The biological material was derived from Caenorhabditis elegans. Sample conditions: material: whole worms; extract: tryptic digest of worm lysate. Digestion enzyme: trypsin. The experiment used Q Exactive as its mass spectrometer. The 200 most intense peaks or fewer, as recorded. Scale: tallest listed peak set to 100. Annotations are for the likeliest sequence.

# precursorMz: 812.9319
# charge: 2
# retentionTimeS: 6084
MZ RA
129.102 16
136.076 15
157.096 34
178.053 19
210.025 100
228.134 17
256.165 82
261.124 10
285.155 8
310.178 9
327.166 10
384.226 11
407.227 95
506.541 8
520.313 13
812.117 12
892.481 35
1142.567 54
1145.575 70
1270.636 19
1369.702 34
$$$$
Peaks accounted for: 129.102: a2, 136.076: Imm-Y, 157.096: b2, 228.134: internal VQ, 256.165: b3, 261.124: internal PY, 310.178: y2, 407.227: y3, 520.313: y4, 892.481: y8, 1142.567: y10, 1270.636: y11, 1369.702: y12
Proposed sequence: GVVVQSYSADVLPYK (confidence 0.99)
Mods: none
Monoisotopic mass: 1623.8508 Da
Mass error: -1.0 ppm
Matched intensity: 64%
Cleavages seen: 8 of 14
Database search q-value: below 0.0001
From protein: Iron-binding zinc finger CDGSH type domain-containing protein (cisd-3.2, Q9BKQ9)
Position in protein: 25-39
Neutral mass: 1623.849 Da
Order not fixed by the main ion series: G1-V2, S6-Y7, S8-V11, Y14-K15